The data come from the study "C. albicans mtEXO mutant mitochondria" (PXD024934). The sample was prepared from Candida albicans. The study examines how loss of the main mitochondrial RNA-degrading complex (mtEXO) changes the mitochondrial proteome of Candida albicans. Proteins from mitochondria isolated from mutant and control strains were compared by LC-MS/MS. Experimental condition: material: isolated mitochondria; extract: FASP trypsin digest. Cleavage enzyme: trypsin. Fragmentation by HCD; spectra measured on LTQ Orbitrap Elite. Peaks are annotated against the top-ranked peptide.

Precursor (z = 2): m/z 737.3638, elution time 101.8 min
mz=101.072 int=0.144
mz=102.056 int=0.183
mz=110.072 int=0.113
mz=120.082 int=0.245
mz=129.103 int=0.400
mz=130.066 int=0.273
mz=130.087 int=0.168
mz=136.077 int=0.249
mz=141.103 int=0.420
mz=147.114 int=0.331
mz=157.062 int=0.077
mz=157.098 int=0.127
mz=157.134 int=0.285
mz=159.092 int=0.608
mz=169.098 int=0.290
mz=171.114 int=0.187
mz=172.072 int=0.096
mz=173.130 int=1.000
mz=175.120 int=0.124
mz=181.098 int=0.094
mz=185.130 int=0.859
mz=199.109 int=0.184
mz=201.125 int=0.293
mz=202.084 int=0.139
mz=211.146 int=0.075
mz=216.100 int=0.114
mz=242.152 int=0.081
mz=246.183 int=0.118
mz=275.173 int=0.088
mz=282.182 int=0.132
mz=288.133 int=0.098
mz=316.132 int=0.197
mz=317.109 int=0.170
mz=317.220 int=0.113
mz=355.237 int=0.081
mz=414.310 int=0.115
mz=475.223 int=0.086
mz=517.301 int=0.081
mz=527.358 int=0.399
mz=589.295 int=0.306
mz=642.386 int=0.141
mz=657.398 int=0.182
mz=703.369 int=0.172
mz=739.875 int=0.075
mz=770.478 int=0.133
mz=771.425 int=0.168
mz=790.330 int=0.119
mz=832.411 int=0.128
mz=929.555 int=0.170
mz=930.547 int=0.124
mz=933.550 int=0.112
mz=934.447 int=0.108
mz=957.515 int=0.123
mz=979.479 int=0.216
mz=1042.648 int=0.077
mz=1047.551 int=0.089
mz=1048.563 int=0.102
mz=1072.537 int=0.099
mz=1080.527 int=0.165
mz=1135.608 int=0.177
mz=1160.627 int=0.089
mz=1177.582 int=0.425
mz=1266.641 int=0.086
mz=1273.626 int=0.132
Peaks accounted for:
- 147.11: y1
- 246.18: y2
- 317.22: y3
- 527.36: y5
- 642.39: y6
- 771.43: y7
- 957.52: y8
- 1072.54: y9
- 201.13: b2
- 129.10: y1-H2O
- 130.09: y1-NH3
- 173.13: a2
- 282.18: internal PLA
- 317.11: internal SND
- 102.06: imm E
- 159.09: imm W
Top hit: SISNDWEDPLAVK
Probability correct: 0.90
Runners-up: none found
Modified residues: none
Molecular formula: C65H100N16O23
Calculated mass: 1472.7147 Da
Precursor error: -1.1 ppm
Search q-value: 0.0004
Source protein: Heat shock protein 90 homolog (HSP90, P46598)
Position in protein: 292-304
Observed mass: 1472.713 Da
Residues the ladder does not order: S1-I2, S3-N4, P9-L10